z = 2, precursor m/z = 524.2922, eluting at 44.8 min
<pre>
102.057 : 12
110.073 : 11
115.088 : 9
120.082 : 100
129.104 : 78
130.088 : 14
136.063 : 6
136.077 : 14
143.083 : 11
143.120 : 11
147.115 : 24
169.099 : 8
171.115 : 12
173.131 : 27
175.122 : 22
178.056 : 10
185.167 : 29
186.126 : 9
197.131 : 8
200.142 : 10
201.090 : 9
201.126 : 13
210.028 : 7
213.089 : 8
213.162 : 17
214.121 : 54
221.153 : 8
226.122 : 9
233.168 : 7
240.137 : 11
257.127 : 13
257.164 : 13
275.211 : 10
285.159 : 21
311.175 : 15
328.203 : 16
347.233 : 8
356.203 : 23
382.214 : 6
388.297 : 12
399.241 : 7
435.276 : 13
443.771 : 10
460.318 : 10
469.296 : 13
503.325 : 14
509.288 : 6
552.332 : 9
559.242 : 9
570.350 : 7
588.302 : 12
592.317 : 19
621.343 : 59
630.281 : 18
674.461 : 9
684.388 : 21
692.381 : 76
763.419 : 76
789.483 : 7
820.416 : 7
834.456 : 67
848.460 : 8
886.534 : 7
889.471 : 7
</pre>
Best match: GGVAAAGEFLR
Assignment confidence: firm
PTMs: none; Molecular formula: C46H74N14O14; Error: +18.1 ppm; Explained intensity: 49%; Backbone bonds with an ion: 6 of 10; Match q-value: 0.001; Peptide ends: one end was not made by the enzyme; Residues the ladder does not order: G1-V3, G7-E8, F9-L10
Interpreted peaks: 175.122 [y1], 435.276 [y3], 621.343 [y5], 311.175 [y5 2+], 692.381 [y6], 763.419 [y7], 382.214 [y7 2+], 834.456 [y8], 214.121 [b3], 285.159 [b4], 186.126 [a3], 257.164 [a4], 115.088 [int(AA-CO)], 143.083 [int(AA)], 143.120 [int(VA-CO)], 171.115 [int(VA)], 102.057 [Imm-E], 120.082 [Imm-F]

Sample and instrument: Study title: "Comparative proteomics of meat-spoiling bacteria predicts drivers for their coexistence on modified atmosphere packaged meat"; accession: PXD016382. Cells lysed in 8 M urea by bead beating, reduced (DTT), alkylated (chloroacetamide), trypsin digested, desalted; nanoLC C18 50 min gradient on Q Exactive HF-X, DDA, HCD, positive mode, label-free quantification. The sample: material: bacterial cells; medium: meat simulation medium; time: exponential growth phase. The proteins underwent trypsin digestion. Spectra were acquired by HCD fragmentation; the instrument was Q Exactive HF-X.